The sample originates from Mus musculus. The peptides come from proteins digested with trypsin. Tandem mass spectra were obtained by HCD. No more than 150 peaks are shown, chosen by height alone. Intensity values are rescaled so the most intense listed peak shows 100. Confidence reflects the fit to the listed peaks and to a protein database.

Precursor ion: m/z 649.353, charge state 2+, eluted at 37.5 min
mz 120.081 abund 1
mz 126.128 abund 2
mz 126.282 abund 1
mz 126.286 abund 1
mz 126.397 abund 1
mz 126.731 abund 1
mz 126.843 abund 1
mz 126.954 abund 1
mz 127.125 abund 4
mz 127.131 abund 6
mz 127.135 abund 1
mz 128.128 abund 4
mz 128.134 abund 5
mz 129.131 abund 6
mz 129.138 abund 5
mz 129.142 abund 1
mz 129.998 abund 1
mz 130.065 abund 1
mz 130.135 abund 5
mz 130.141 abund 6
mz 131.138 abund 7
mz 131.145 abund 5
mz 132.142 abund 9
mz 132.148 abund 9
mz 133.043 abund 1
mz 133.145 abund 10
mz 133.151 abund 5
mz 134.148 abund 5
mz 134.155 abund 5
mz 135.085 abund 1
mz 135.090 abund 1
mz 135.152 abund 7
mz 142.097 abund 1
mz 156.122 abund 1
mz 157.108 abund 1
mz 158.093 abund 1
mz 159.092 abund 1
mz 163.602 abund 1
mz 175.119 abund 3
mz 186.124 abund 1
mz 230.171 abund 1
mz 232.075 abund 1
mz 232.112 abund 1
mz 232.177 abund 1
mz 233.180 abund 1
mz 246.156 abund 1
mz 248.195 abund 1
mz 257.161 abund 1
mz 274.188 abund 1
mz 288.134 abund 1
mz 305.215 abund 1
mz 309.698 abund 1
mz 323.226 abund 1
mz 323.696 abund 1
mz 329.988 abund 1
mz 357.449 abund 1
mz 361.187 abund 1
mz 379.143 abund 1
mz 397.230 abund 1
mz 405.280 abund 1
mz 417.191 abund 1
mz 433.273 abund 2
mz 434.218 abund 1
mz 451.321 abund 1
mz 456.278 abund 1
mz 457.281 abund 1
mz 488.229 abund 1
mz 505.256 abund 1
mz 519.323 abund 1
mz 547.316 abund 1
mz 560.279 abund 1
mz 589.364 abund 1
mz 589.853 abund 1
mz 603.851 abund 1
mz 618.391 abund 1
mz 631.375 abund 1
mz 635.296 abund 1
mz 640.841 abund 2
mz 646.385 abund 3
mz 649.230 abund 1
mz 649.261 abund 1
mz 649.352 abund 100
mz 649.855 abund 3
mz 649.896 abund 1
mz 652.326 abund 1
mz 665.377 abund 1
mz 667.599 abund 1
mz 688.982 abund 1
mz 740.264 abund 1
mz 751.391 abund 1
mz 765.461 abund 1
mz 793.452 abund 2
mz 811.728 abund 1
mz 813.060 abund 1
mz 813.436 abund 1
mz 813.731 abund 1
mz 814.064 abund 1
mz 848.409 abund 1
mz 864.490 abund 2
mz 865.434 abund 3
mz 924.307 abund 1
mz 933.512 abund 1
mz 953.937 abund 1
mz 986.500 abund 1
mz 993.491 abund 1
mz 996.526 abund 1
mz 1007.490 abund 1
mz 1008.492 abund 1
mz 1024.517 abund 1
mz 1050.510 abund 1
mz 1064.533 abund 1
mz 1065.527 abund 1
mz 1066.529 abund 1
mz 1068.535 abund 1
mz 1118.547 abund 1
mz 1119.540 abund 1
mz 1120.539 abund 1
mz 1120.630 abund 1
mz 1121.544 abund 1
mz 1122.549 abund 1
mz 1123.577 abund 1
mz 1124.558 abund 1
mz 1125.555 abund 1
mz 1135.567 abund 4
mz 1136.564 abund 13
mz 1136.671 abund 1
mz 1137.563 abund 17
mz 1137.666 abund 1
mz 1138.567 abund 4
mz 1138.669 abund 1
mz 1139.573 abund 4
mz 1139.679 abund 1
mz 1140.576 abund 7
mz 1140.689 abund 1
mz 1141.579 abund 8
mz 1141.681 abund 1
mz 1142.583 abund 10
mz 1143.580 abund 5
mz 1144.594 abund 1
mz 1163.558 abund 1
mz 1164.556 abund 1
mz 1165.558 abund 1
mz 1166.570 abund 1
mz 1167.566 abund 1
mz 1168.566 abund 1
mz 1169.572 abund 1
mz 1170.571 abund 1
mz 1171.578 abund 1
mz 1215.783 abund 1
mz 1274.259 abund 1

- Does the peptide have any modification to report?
  Yes, as follows: a TMTpro tag on the N-terminus and carbamidomethylation on C6.

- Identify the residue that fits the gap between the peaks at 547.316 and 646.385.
  Measured gap 99.069 versus residue mass 99.068: a match to valine (V).

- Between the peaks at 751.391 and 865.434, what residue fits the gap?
  gap=114.043; residue=asparagine (N); residue mass=114.043

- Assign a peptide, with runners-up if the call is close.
  [+304.2071]-QNVFAC[+57.0215]VR [0.99]

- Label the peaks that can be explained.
  175.119 y1, 274.188 y2, 434.218 y3, 505.256 y4, 652.326 y5, 751.391 y6, 865.434 y7, 433.273 b1, 547.316 b2, 646.385 b3, 793.452 b4, 864.490 b5, 1024.517 b6, 157.108 y1-H2O, 158.093 y1-NH3, 257.161 y2-NH3, 417.191 y3-NH3, 488.229 y4-NH3, 635.296 y5-NH3, 848.409 y7-NH3, 1007.490 b6-NH3, 405.280 a1, 519.323 a2, 618.391 a3, 765.461 a4, 996.526 a6, 640.841 precursor-NH3++, 649.352 precursor++, 361.187 int NVF, 379.143 int FAC[+57.0215], 120.081 immonium F, 133.043 immonium C(cam), 305.215 tag ion, 126.128 reporter ion, 127.125 reporter ion, 127.131 reporter ion, 127.135 reporter ion, 128.128 reporter ion, 128.134 reporter ion, 129.131 reporter ion, 129.138 reporter ion, 129.142 reporter ion, 130.135 reporter ion, 130.141 reporter ion, 131.138 reporter ion, 131.145 reporter ion, 132.142 reporter ion, 132.148 reporter ion, 133.145 reporter ion, 133.151 reporter ion, 134.148 reporter ion, 134.155 reporter ion, 135.152 reporter ion, 649.855 precursor++ M+1, 1008.492 b6-NH3 M+1